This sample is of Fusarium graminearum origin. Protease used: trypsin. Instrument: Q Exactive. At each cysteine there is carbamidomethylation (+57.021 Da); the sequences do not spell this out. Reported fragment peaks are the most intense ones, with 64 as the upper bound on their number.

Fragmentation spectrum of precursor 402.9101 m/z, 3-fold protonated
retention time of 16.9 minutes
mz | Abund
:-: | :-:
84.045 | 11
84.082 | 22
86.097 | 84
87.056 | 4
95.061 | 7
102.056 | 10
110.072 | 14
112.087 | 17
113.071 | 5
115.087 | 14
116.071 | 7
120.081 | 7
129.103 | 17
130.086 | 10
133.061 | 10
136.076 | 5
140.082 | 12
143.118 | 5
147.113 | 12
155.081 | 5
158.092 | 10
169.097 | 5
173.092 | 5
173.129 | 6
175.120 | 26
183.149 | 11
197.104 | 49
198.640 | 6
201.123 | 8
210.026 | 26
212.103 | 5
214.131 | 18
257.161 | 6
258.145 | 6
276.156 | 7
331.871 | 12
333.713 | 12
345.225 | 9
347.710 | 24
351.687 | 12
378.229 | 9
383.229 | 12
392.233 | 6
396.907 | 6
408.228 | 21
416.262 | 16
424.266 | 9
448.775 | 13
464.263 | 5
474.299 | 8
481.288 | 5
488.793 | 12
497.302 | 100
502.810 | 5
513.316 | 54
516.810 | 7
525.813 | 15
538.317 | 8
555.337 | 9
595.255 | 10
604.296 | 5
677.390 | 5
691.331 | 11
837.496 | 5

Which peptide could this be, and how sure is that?
GRPLNRPALGR (prob. 99%)

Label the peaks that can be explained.
175.120 -> y1, 345.225 -> y3, 416.262 -> y4, 513.316 -> y5, 257.161 -> y5++, 392.233 -> y7++, 448.775 -> y8++, 497.302 -> y9++, 331.871 -> y9+++, 214.131 -> b2, 424.266 -> b4, 538.317 -> b5, 347.710 -> b6++, 516.810 -> b10++, 158.092 -> y1-NH3, 488.793 -> y9-NH3++, 197.104 -> b2-NH3, 677.390 -> b6-NH3, 396.907 -> parent-H2O+++, 169.097 -> int. PA, 481.288 -> int. RPLN, 86.097 -> Imm-L/I, 87.056 -> Imm-N, 112.087 -> Imm-R-NH3